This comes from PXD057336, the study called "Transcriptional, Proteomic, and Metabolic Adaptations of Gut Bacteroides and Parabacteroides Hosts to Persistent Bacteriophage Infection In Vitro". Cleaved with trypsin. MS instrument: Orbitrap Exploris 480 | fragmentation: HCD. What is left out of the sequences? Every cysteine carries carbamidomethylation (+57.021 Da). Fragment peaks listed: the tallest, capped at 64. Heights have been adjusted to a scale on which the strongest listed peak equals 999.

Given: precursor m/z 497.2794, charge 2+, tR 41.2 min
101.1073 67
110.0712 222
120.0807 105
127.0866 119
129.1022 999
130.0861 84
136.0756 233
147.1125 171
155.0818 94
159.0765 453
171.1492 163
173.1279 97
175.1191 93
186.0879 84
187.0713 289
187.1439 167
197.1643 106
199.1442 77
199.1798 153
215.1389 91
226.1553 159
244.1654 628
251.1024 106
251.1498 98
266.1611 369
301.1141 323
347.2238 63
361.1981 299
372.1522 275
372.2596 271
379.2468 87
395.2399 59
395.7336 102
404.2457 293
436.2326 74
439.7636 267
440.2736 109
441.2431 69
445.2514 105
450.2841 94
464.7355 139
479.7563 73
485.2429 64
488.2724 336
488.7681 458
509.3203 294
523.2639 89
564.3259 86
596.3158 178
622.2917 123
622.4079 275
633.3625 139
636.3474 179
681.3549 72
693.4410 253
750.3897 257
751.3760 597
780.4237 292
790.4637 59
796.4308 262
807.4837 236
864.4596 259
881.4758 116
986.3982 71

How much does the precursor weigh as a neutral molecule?
Multiplying (m/z − 1.00728) by 2 gives a neutral mass of 992.544 Da.

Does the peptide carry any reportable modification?
No, none.

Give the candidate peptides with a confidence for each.
DANALHKPK
How sure: very high, 99%

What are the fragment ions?
101.1073: imm. K
110.0712: imm. H
129.1022: y1-H2O
130.0861: y1-NH3
147.1125: y1
159.0765: a2
186.0879: internal AN
187.0713: b2
226.1553: y2-H2O
244.1654: y2
251.1498: internal LH
266.1611: internal HK
301.1141: b3
347.2238: y6++
372.1522: b4
372.2596: y3
379.2468: internal LHK
395.7336: y7-NH3++
404.2457: y7++
436.2326: internal NALH
439.7636: y8++
450.2841: internal ALHK
488.2724: p-H2O++
488.7681: p-NH3++
509.3203: y4
622.2917: b6
622.4079: y5
693.4410: y6
750.3897: b7
790.4637: y7-NH3
807.4837: y7